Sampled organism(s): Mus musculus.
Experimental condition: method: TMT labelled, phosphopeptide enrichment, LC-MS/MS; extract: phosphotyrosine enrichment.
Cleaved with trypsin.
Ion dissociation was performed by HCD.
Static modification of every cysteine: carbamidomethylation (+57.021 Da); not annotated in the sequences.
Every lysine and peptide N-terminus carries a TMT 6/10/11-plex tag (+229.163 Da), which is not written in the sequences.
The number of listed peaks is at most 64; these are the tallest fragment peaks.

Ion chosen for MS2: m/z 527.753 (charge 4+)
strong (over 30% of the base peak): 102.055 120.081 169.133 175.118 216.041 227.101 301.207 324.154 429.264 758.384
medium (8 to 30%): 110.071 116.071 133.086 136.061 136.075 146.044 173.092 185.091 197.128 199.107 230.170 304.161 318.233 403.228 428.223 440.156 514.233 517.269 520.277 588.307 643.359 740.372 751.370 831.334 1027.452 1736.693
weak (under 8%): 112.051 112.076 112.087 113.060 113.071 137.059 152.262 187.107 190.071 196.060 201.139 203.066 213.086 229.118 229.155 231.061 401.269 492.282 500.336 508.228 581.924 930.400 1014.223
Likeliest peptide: AQVDDPPEPVY[+79.9663]ANVER
Match confidence: very high
Calculated monoisotopic mass: 2106.9826 Da | Cleavages seen: 12 of 15 | From protein: Isoform 2 of Rho GTPase-activating protein 27 (Arhgap27, A2AB59-2) | Neutral mass: 2106.983 Da | Residues whose order the peaks leave open: V3-D4, P6-E8
Peak labels:
b2	429.264
b5	758.384
immonium Y(ph)	216.041
immonium E	102.055
y1	175.118
internal-PE	227.101
b1	301.207
internal-PV-CO	169.133
internal-PPE	324.154
y6	831.334
b4	643.359
y5	588.307
y3	403.228
y2	304.161
y8	1027.452
y8²⁺	514.233
internal-PE-CO	199.107
y4	517.269
internal-PPEPV	520.277
internal-PVY[+79.9663]	440.156
intact tag	230.170
internal-PV	197.128
immonium Y	136.075
b5-H2O	740.372
internal-DP-CO	185.091
immonium R-NH3	112.087
internal-DP	213.086
y7	930.400
a3	500.336
a2	401.269
internal-DD	231.061
internal-DD-CO	203.066
internal-VE	229.118